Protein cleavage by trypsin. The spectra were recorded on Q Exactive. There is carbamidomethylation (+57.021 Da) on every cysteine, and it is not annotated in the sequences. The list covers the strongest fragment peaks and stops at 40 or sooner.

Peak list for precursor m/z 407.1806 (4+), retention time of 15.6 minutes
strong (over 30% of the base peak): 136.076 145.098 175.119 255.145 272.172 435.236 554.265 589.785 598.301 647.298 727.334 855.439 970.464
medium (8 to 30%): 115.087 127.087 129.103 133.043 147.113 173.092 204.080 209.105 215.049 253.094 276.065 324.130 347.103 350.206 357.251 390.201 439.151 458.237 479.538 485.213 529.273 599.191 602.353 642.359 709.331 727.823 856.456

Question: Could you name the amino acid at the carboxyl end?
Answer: Arginine, R.

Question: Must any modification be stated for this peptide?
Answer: No modification to report.

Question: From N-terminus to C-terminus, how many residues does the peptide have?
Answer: It contains 13 residues.

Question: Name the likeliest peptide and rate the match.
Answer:
1) TACDAHDKEYYPR (confidence 99%)

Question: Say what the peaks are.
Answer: 175.119 y1, 272.172 y2, 435.236 y3, 598.301 y4, 855.439 y6, 970.464 y7, 554.265 y8++, 589.785 y9++, 647.298 y10++, 485.213 y11+++, 173.092 b2, 255.145 y2-NH3, 709.331 y5-H2O, 145.098 a2, 209.105 AH internal, 253.094 HD internal, 276.065 CD internal, 324.130 DAH internal, 347.103 ACD internal, 133.043 immonium C(cam), 136.076 immonium Y

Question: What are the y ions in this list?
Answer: y1, y2, y3, y4, y6, y7, y8, y9, y10 and y11.